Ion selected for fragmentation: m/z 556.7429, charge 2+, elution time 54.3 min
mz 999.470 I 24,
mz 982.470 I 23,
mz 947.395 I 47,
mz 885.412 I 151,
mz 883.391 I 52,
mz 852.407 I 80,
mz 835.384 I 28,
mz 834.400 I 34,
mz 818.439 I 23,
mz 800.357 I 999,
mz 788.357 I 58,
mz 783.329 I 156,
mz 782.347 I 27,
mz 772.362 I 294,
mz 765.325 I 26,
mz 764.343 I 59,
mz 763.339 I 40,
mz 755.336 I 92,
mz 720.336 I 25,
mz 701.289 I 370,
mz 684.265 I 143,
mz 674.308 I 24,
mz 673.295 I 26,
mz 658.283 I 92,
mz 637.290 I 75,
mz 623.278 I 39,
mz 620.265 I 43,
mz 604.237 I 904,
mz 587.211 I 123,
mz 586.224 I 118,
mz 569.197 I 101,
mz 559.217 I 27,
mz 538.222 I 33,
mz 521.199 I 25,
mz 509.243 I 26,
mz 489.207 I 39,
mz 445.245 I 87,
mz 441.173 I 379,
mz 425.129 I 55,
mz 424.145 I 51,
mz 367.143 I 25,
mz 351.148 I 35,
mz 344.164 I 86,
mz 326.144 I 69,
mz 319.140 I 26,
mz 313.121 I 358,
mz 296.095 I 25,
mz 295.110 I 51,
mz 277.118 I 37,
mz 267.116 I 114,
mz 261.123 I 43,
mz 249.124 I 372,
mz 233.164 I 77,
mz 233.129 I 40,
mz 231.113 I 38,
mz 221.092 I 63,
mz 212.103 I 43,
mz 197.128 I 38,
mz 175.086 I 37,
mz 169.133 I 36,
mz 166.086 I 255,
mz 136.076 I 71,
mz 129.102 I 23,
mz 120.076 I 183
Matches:
* YPNNDPVM(+15.99)F: 95%
Molecular formula: C50H69N11O16S
Precursor error: +6.1 ppm
Share of listed intensity explained: 78%
Cleavages seen: 6 of 8
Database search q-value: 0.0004
Protein: Disco-interacting protein 2 homolog B (DIP2B, Q9P265)
Neutral mass: 1111.471 Da
Ion assignments: 136.076 Imm-Y | 166.086 y1+ | 169.133 internal-PV-CO | 197.128 internal-PV | 212.103 internal-PN | 233.129 a2+ | 249.124 y2-CH4SO+ | 261.123 b2+ | 295.110 y2-H2O+ | 313.121 y2+ | 326.144 internal-PNN | 344.164 internal-PVM(+15.99) | 441.173 internal-PNND | 445.245 y4-CH4SO+ | 489.207 b4+ | 509.243 y4+ | 538.222 internal-PNNDP | 586.224 b5-H2O+ | 587.211 b5-NH3+ | 604.237 b5+ | 637.290 internal-PNNDPV | 673.295 a6+ | 684.265 b6-NH3+ | 701.289 b6+ | 772.362 a7+ | 782.347 b7-H2O+ | 783.329 b7-NH3+ | 788.357 y7-CH4SO+ | 800.357 b7+ | 883.391 b8-CH4SO+ | 885.412 y8-CH4SO+ | 947.395 b8+

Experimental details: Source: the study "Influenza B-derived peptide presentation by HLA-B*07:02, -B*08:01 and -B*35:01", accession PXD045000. Species: Homo sapiens. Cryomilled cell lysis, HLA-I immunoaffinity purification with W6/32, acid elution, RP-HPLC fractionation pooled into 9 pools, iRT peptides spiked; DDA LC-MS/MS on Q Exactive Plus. Peptides analyzed as is, no protease digest.